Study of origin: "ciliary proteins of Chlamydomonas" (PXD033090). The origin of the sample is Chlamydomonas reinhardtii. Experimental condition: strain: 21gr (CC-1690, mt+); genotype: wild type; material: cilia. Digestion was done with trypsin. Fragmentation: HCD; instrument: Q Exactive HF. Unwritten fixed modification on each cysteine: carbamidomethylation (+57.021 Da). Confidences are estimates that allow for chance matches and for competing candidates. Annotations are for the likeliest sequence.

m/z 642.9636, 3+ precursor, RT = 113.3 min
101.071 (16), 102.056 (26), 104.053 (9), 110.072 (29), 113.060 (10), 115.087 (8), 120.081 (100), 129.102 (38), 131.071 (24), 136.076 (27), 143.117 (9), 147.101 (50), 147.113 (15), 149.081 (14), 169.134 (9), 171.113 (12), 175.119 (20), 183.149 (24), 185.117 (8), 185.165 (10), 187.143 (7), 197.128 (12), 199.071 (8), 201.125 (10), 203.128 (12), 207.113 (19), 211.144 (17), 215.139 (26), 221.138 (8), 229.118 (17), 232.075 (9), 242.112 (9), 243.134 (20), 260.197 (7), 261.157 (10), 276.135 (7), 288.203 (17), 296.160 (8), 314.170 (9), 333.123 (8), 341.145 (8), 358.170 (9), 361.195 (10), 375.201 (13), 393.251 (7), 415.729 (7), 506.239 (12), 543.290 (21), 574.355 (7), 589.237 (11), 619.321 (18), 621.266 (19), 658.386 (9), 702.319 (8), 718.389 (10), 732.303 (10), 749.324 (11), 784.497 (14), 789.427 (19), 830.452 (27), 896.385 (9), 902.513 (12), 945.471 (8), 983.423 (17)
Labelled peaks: 147.113 y1 +K | 261.157 y2 +N | 375.201 y3 +N | 506.239 y4 +M | 621.266 y5 +D | 749.324 y6 +Q | 896.385 y7 +F | 983.423 y8 +S | 232.075 b2 +AC | 333.123 b3 +T | 589.237 b6 +AQG | 702.319 b7 +L | 129.102 y1-18 | 358.170 y3-17 | 732.303 y6-17 | 101.071 Imm-Q | 102.056 Imm-E | 104.053 Imm-M | 120.081 Imm-F
Peptide candidates: {"ACTAQGLLESFQDMNNK": "99%"}
Mods: only the fixed ones
Molecular formula: C79H127N23O29S2
Calculated mass: 1925.8611 Da
Mass error: +4.1 ppm
Bonds covered: 12 of 16
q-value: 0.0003
Protein: Dynein-1-beta heavy chain, flagellar inner arm I1 complex (DHC10, Q9MBF8)
Position in protein: 1542-1558
Neutral mass: 1925.869 Da
Order taken from the database: A1-C2, A4-G6, L8-E9